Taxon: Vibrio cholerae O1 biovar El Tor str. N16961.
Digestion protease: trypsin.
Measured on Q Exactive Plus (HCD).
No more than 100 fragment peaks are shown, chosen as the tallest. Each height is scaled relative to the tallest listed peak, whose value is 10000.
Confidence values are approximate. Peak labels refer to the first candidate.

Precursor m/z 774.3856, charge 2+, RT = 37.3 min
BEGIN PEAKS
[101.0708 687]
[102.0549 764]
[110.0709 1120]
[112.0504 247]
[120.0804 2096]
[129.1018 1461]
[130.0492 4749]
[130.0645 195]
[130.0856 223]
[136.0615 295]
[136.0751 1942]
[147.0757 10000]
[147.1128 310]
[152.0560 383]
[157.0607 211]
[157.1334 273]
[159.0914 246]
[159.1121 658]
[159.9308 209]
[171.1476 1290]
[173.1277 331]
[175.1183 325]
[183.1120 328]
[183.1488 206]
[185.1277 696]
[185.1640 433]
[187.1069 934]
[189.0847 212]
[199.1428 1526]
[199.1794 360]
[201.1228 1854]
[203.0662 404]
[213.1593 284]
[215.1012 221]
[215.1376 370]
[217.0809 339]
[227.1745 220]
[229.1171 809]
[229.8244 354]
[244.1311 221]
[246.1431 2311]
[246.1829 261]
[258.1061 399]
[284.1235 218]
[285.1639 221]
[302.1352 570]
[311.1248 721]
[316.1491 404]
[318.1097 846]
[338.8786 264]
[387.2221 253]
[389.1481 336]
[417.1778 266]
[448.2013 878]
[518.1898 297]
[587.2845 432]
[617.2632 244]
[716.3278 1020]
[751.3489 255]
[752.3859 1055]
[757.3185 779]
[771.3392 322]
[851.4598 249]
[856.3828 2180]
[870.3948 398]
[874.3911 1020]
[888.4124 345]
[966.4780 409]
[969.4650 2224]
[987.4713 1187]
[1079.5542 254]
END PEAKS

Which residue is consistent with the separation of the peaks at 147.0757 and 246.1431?
The gap amounts to 99.0674; the matching residue is valine (V) at residue mass 99.0684.

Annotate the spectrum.
101.0708 (Imm-Q) | 102.0549 (Imm-E) | 130.0492 (y1-NH3) | 147.0757 (y1) | 171.1476 (a2) | 173.1277 (int IS-CO) | 183.1120 (int IS-H2O) | 187.1069 (int DV-CO) | 199.1428 (b2) | 199.1794 (int LI-CO) | 201.1228 (int IS) | 203.0662 (int SD) | 215.1012 (int DV) | 215.1376 (int TL) | 227.1745 (int LI) | 229.1171 (y2-NH3) | 246.1431 (y2) | 258.1061 (int GEA) | 284.1235 (int SDV-H2O) | 302.1352 (int SDV) | 316.1491 (int ISD) | 318.1097 (int MGE) | 389.1481 (int MGEA) | 417.1778 (int VMGE) | 448.2013 (y4) | 587.2845 (b6) | 716.3278 (b7) | 856.3828 (b9-H2O) | 874.3911 (b9) | 969.4650 (b10-H2O) | 987.4713 (b10)

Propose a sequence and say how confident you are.
VVMGEAEGTLISDVQ, almost certain

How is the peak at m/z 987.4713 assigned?
m/z 987.4713 is b10: the first 10 residues (VVMGEAEGTL), charge 1+.